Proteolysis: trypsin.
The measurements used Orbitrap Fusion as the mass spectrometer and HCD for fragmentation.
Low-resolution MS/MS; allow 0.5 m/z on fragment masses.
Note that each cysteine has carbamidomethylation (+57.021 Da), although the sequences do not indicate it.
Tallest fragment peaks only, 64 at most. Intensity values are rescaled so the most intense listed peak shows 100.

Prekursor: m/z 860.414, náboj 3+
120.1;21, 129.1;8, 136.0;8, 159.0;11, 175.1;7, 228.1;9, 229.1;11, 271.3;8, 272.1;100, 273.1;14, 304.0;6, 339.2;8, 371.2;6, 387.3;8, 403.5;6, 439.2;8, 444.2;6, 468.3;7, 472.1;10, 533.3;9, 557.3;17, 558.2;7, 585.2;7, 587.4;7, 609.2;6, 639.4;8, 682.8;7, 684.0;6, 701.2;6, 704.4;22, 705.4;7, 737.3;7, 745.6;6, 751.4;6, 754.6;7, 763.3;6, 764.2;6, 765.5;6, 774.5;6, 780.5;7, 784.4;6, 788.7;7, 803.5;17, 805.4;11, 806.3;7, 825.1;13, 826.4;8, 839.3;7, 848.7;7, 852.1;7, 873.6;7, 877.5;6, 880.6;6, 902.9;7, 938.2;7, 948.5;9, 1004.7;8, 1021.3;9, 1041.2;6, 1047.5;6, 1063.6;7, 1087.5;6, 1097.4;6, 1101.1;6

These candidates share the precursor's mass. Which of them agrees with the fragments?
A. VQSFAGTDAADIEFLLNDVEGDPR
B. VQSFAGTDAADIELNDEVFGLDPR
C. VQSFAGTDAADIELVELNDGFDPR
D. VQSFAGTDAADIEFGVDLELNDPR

Answer: B (VQSFAGTDAADIELNDEVFGLDPR).

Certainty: 99%
Peak assignments: y1 at 175.1, y2 at 272.1, y3 at 387.3, y5 at 557.3, y6 at 704.4, y7 at 803.5, y9 at 1047.5, y15²⁺ at 852.1, b2 at 228.1, b5 at 533.3, b9 at 877.5, b10 at 948.5, b11 at 1063.6, Imm-F at 120.1, y5 isotope at 558.2, y6 isotope at 705.4